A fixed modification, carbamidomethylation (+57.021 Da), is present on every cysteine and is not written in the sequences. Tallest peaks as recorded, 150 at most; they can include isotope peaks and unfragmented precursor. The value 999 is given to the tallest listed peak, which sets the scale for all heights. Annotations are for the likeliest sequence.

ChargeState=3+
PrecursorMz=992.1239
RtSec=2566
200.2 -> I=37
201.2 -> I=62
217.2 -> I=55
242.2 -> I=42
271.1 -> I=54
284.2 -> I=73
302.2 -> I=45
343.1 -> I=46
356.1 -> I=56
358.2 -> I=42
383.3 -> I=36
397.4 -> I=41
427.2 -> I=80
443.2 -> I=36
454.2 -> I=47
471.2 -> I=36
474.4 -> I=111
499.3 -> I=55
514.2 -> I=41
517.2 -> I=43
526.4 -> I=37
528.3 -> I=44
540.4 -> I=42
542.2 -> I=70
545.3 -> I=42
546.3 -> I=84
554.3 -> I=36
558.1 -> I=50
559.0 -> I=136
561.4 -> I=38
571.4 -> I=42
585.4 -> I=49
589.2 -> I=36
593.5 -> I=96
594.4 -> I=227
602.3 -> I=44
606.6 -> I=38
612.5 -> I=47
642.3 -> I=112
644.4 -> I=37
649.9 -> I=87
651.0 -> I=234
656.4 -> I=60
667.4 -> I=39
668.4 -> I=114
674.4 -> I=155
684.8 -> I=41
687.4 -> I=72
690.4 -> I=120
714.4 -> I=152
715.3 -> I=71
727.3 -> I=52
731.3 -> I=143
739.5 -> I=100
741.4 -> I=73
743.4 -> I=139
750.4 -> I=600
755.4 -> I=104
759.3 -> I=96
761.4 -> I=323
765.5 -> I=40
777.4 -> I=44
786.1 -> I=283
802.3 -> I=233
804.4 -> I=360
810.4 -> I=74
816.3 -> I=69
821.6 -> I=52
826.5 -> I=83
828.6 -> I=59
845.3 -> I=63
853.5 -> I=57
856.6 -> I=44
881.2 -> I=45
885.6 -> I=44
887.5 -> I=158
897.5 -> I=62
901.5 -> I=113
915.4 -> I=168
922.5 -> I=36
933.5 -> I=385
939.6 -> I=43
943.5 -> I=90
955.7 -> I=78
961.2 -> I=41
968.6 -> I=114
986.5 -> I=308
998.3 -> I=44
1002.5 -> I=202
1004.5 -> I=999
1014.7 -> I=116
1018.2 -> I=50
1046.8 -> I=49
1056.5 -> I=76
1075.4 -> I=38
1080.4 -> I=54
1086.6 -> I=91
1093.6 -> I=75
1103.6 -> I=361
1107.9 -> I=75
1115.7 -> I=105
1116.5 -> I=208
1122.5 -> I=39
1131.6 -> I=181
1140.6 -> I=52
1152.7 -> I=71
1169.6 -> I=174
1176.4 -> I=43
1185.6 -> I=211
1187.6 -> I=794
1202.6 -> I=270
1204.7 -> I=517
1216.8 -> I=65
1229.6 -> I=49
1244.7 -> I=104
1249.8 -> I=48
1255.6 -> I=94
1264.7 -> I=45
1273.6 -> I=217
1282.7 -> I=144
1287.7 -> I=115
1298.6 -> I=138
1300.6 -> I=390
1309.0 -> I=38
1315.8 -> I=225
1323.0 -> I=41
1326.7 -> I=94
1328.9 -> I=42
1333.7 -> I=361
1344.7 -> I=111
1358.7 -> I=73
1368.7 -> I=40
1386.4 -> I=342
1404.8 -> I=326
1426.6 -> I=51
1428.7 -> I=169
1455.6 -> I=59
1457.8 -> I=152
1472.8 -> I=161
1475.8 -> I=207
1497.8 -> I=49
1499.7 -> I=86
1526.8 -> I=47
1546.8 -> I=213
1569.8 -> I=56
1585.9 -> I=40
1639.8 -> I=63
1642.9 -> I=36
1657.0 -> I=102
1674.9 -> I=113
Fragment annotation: 474.4 [y4] | 690.4 [y6 +TD] | 804.4 [y7 +N] | 933.5 [y8 +E] | 1004.5 [y9 +A] | 1103.6 [y10 +V] | 1204.7 [y11 +T] | 1333.7 [y12 +E] | 1404.8 [y13 +A] | 1475.8 [y14 +A] | 1546.8 [y15 +A] | 1674.9 [y16 +Q] | 546.3 [b5] | 674.4 [b6 +Q] | 761.4 [b7 +S] | 1116.5 [b10 +PEE] | 1187.6 [b11 +A] | 1300.6 [b12 +I] | 651.0 [b12 2+] | 1428.7 [b13 +Q] | 1499.7 [b14 +A] | 750.4 [b14 2+] | 786.1 [b15 2+ +A] | 1386.4 [b26 2+] | 571.4 [y5-H2O] | 915.4 [y8-H2O] | 1315.8 [y12-H2O] | 1457.8 [y14-H2O] | 528.3 [b5-H2O] | 656.4 [b6-H2O] | 743.4 [b7-H2O] | 1169.6 [b11-H2O] | 1282.7 [b12-H2O] | 217.2 [a2]
Shortlist:
- MIN(+0.98)GEQSPEEAIQAAAETVAENTDRDLA (0.90)
Modified residues: deamidation on N3
Elemental formula: C121H196N34O51S
Intensity explained: 50%
Neutral mass: 2973.350 Da

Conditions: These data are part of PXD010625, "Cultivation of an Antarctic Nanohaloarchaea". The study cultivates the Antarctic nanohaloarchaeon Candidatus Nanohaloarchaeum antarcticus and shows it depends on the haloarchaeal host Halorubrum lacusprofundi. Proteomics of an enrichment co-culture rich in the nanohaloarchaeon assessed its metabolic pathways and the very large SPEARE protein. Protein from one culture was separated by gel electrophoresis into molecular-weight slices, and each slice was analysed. Sample details: run type: fraction series; organism: Candidatus Nanohaloarchaeum antarcticus with Halorubrum lacusprofundi (enrichment co-culture); material: cells (whole cell protein extract); extract: SDS-PAGE gel slice, in-gel trypsin digest; fraction: gel slice 52-95 kDa. The digesting enzyme was trypsin. MS used: Orbitrap Fusion Lumos. The fragment scans are low resolution (about ±0.5 m/z).